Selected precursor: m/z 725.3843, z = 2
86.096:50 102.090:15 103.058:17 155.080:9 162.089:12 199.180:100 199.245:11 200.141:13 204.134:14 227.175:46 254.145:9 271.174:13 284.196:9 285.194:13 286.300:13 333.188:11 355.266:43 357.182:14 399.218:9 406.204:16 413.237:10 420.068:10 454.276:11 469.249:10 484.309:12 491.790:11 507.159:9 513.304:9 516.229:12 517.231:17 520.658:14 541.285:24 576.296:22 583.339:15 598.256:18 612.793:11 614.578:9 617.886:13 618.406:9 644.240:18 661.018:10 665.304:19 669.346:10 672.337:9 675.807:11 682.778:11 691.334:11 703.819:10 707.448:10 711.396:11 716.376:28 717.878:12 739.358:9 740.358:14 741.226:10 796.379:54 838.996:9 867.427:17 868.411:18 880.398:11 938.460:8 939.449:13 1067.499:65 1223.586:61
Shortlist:
1. LIGVEAAGYGLDSGK (very high)
Modifications: none
Mass error: +2.0 ppm
Explained intensity: 45%
Cleavages seen: 9 of 14
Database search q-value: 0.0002
Observed mass: 1448.754 Da
Matched peaks: y2+ = 204.134; y6+ = 576.296; y7+ = 739.358; y8+ = 796.379; y9+ = 867.427; y10+ = 938.460; y11+ = 1067.499; y13+ = 1223.586; b2+ = 227.175; b3+ = 284.196; b6+ = 583.339; b8+ = 711.396; a2+ = 199.180; parent-H2O++ = 716.376; L/I immonium = 86.096

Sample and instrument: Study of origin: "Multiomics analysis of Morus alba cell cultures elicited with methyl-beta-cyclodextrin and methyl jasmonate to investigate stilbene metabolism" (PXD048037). Species: Morus alba. Sample details: material: suspension culture cells; extract: total protein, phenol extraction, tryptic digest. Cleaved with trypsin. Instrument used: 6550 iFunnel Q-TOF LC/MS. Fragmentation used: CID.